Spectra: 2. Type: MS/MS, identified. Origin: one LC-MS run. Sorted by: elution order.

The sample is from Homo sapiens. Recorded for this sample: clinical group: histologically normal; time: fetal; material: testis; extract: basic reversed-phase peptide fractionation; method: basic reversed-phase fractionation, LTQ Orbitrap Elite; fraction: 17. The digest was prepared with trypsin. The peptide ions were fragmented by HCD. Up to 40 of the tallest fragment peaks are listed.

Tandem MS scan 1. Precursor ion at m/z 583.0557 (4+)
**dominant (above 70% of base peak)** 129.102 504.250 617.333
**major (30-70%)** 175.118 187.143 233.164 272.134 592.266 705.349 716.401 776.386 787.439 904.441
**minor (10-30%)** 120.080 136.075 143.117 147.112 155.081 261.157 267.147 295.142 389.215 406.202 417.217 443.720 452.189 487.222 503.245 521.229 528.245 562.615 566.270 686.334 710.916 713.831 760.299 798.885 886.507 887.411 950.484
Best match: (+43.01)-KWQVSREDQDKVAVLSQNR [good, 90%]
Matched peaks: 175.118 is y1+; 272.134 is y2-NH3+; 417.217 is y3+; 487.222 is y4-NH3+; 504.250 is y4+; 528.245 is b8-NH3++; 617.333 is y5+; 713.831 is b11-NH3++; 716.401 is y6+; 787.439 is y7+; 798.885 is b13-NH3++; 886.507 is y8+

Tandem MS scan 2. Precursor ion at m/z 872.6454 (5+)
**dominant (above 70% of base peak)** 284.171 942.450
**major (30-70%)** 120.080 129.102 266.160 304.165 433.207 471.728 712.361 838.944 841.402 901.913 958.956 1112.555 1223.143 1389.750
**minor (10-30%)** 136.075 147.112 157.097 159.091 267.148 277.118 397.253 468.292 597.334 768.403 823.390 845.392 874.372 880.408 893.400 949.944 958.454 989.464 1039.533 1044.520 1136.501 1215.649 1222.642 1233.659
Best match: (+43.01)-LFEYKEDSKLDYNNIPTVVFSHPPIGTVGLTEDEAIHK [good, 90%]
Matched peaks: 120.080 is Imm-F; 129.102 is a1+; 136.075 is Imm-Y; 147.112 is y1+; 157.097 is b1+; 266.160 is y2-H2O+; 277.118 is int(FE); 284.171 is y2+; 304.165 is b2+; 397.253 is y3+; 433.207 is b3+; 468.292 is y4+; 471.728 is y8++; 597.334 is y5+; 712.361 is y6+; 823.390 is y7-H2O+; 838.944 is y16++; 841.402 is y7+; 893.400 is b14-NH3++; 901.913 is b14++; 942.450 is y8+; 949.944 is b15-NH3++; 958.454 is b15++; 958.956 is b15++ isotope; 1112.555 is y10+; 1222.642 is y23++; 1223.143 is y23++ isotope